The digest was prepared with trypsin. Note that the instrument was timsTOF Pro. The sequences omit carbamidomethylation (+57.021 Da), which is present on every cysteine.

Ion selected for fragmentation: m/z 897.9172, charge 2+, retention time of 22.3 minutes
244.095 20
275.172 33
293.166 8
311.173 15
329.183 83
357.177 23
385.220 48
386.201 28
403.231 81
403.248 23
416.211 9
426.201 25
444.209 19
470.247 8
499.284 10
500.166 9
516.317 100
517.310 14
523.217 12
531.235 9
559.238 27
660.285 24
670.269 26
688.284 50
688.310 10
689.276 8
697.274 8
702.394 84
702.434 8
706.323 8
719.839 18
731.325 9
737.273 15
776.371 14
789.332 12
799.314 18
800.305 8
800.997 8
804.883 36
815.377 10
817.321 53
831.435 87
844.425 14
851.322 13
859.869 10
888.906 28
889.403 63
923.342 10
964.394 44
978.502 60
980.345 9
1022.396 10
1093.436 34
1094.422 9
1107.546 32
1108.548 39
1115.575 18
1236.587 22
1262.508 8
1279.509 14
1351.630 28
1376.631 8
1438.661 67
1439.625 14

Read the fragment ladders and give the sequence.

Neutral precursor mass: 1793.820 Da, from m/z 897.9172 at charge 2+.

y ions read from the C-terminal end; the starting point is water plus a proton (19.018):
y2 275.172: +256.154 = maybe K + Q; order not shown
y3 403.231: +128.059 = Q
y4 516.317: +113.086 = L/I
y5 702.394: +186.077 = W
y6 831.435: +129.041 = E
y7 978.502: +147.067 = F
y8 1107.546: +129.044 = E
y9 1236.587: +129.041 = E
y10 1351.630: +115.043 = D
y11 1438.661: +87.031 = S
Last y -> MH+ (whole peptide): 356.17 = an unresolved gap

Here is the b series, read from the N-terminus and starting from a proton (1.007):
b(n) 244.095: +243.088 = maybe D + Q, or E + N, or G + W; order not shown
b(n) 357.177: +113.082 = L/I
b(n) 444.209: +87.032 = S
b(n) 559.238: +115.029 = D
b(n) 688.284: +129.046 = E
b(n) 817.321: +129.037 = E
b(n) 964.394: +147.073 = F
b(n) 1093.436: +129.042 = E
b(n) 1279.509: +186.073 = W

These steps get as far as (243.088 Da)LSDEEFEWLQ(256.154 Da), leaving the gaps open. Leu and Ile weigh the same, so both are written L.

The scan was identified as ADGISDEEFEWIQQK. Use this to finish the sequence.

243.088: ADG, 243.086 by calculation
256.154: QK, 256.154 by calculation
Whole peptide: calculated 1793.811 Da, measured 1793.820.

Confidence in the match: confident
Ion assignments: y4+ = 516.317, y6+ = 831.435, y5+ = 702.394, a4+ = 329.183, y3+ = 403.231, y11+ = 1438.661, p-NH3++ = 889.403, y7+ = 978.502, b8+ = 817.321, b7+ = 688.284, y3-H2O+ = 385.220, b9+ = 964.394, y8+ 13C = 1108.548, y13++ = 804.883, b10+ = 1093.436, y2+ = 275.172, y8+ = 1107.546, y3-NH3+ = 386.201, p-H2O++ = 888.906, y10+ = 1351.630, b6+ = 559.238, b7-H2O+ = 670.269, b5-H2O+ = 426.201, a7+ = 660.285, b4+ = 357.177, y9+ = 1236.587, b3+ = 244.095, b5+ = 444.209, b8-H2O+ = 799.314, y11++ = 719.839, y12++ = 776.371, b11+ = 1279.509, a8+ = 789.332, y4-NH3+ = 499.284